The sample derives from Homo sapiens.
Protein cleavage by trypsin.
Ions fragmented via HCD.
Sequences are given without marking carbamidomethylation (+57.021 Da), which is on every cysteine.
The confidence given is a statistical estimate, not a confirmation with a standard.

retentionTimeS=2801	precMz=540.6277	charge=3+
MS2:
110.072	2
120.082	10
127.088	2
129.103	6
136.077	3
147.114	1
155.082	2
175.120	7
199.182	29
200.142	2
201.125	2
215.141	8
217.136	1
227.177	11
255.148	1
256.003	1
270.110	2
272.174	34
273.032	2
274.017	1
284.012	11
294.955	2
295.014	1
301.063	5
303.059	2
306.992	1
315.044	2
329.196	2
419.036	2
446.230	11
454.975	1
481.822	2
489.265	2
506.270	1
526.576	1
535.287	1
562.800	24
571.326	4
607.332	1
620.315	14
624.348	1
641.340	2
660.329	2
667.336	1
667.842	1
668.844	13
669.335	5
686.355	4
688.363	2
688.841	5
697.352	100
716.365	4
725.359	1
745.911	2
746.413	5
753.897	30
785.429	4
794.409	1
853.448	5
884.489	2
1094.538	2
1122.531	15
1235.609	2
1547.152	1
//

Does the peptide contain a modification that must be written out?
No reportable modification.

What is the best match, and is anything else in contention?
#1 ILGPDFGYVTREPR | 0.99

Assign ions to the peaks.
imm F: 120.082
internal GP-CO: 127.088
imm Y: 136.077
internal GP: 155.082
y1: 175.120
a2: 199.182
internal VT: 201.125
b2: 227.177
y2-NH3: 255.148
internal GPD: 270.110
y2: 272.174
y11+++: 446.230
y8++: 489.265
y9++: 562.800
y10++: 620.315
y5-NH3: 641.340
y11-NH3++: 660.329
y11++: 668.844
y12-NH3++: 688.841
y12++: 697.352
y13++: 753.897